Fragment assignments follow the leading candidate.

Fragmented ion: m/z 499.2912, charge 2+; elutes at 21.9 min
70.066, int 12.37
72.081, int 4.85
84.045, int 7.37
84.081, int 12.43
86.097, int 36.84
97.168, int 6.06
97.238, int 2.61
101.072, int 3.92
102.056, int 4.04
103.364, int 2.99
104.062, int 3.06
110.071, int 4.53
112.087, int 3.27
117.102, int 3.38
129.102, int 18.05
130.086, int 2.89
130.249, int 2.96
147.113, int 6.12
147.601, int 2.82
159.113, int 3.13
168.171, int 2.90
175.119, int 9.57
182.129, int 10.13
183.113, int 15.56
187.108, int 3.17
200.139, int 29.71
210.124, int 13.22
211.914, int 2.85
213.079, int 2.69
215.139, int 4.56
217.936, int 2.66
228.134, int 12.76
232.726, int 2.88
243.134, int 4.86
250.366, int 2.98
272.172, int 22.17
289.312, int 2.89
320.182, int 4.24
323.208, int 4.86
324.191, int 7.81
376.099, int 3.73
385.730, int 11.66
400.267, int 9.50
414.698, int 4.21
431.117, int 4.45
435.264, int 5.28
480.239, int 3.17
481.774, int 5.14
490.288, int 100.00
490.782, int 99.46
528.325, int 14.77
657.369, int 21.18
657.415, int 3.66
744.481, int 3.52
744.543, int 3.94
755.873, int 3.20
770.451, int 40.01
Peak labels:
m/z 175.119: y1+ +R
m/z 272.172: y2+ +P
m/z 400.267: y3+ +K
m/z 528.325: y4+ +Q
m/z 657.369: y5+ +E
m/z 770.451: y6+ +L
m/z 385.730: y6++
m/z 435.264: y7++ +V
m/z 228.134: b2+ +QV
m/z 320.182: y5-H2O++
m/z 210.124: b2-H2O+
m/z 323.208: b3-H2O+
m/z 324.191: b3-NH3+
m/z 101.072: a1+
m/z 200.139: a2+
m/z 490.288: prec-H2O++
m/z 490.782: prec-NH3++
m/z 215.139: LE-CO internal
m/z 243.134: LE internal
m/z 70.066: Imm-P
m/z 72.081: Imm-V
m/z 84.045: Imm-E-H2O
m/z 84.081: Imm-K-NH3
m/z 86.097: Imm-L/I
m/z 102.056: Imm-E
m/z 112.087: Imm-R-NH3
Best match: QVLEQKPR (secure, 99%)
Calculated mass: 996.5716 Da
Precursor mass error: -3.8 ppm
Share of listed intensity explained: 78%
Bonds covered: 7 of 7
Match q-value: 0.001
Neutral mass: 996.568 Da
Order taken from the database: none

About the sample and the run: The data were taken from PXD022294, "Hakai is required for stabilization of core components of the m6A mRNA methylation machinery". The sample was prepared from Drosophila melanogaster. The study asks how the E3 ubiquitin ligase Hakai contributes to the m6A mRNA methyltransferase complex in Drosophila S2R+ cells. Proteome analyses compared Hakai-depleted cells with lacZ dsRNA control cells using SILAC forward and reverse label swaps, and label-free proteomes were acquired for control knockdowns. Recorded for this sample: strain: S2R+; material: cells; genotype: control knockdown (lacZ dsRNA). Cleavage enzyme: trypsin. These are HCD spectra acquired on Q Exactive Plus.